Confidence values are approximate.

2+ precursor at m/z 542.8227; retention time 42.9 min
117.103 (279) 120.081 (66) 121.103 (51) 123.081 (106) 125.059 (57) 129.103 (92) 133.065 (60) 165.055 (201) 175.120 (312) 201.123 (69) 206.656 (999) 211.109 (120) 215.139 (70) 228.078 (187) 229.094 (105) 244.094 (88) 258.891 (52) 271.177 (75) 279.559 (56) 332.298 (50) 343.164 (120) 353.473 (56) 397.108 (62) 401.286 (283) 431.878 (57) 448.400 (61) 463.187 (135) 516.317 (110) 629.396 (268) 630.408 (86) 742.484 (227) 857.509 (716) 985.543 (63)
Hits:
- VQDIIDLIR	confident, 99%
Mods: none | Elemental formula: C48H85N13O15 | Error: +1.9 ppm | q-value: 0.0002 | Protein match: Rubrerythrin (PFDSM3638_05965, A0A5C0XPD9) | Organism: Pyrococcus furiosus | Residues whose order the peaks leave open: V1-Q2
Ion assignments: y1+ +R 175.120; y3+ +LI 401.286; y4+ +D 516.317; y5+ +I 629.396; y6+ +I 742.484; y7+ +D 857.509; b3+ +VQD 343.164; y2-NH3+ 271.177; b2-NH3+ 211.109; internal QD 244.094

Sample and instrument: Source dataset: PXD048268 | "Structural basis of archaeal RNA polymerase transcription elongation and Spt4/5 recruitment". The specimen is from Pyrococcus furiosus. His-tag pulldown on MagneHis beads from lysed cells, acetone precipitation, SDS-PAGE with 23 gel slices, in-gel trypsin digestion, C18 nanoLC, Q Exactive HF DDA Top30; Mascot-merged results per lane. Sample details: material: His-tag affinity eluate from cell lysate; genotype: His-tagged rpoD (RNA polymerase subunit D); treatment: pulldown bait: His-tagged RNA polymerase; time: 12 hours growth; medium: half-strength SME with yeast extract, peptone, pyruvate; setting: 95 °C, anaerobic. Digestion: trypsin. The experiment used Q Exactive HF as its mass spectrometer.